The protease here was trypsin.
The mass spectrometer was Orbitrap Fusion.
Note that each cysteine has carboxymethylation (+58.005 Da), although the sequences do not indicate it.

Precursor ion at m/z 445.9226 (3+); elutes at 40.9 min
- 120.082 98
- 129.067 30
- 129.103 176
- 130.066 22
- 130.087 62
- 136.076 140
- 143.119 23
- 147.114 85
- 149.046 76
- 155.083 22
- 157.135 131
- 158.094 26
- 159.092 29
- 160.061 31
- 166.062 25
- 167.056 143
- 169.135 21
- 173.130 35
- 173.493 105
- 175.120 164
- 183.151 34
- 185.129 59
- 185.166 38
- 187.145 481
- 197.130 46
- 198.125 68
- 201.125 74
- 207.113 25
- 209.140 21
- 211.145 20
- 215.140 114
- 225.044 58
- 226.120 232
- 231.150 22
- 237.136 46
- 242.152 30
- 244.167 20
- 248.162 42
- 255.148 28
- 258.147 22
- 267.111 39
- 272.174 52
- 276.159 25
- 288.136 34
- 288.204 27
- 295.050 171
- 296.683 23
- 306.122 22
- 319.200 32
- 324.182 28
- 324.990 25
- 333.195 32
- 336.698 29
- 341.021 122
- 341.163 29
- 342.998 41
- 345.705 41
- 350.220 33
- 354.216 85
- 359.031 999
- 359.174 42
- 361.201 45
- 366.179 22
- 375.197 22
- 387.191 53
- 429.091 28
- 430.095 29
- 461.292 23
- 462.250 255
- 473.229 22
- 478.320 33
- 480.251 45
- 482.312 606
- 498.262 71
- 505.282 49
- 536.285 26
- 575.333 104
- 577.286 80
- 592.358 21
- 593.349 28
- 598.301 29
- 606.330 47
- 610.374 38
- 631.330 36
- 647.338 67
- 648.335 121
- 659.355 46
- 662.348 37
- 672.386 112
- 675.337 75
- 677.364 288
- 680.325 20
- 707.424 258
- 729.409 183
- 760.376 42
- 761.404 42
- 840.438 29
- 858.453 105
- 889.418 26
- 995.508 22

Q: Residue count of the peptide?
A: Number of residues: 11.

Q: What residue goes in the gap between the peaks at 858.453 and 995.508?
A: The gap amounts to 137.055; the matching residue is histidine (H) at residue mass 137.059.

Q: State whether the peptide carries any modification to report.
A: Negative.

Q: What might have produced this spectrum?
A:
- KLVHEGPLTWR [99%]

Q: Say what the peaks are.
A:
158.094: y1-NH3
159.092: imm(W)
175.120: y1
231.150: b4-NH3++
324.182: b6-NH3++
336.698: y5++
361.201: y2
461.292: b4-NH3
462.250: y3
478.320: b4
498.262: y8++
575.333: y4
672.386: y5
729.409: y6
840.438: y7-H2O
858.453: y7
995.508: y8
Likely also present: TLATWATK/2 at m/z 446.25, with y1 147.114, b2 215.140, y2 248.162, y3 319.200, y4 505.282, y5 606.330, y6 677.364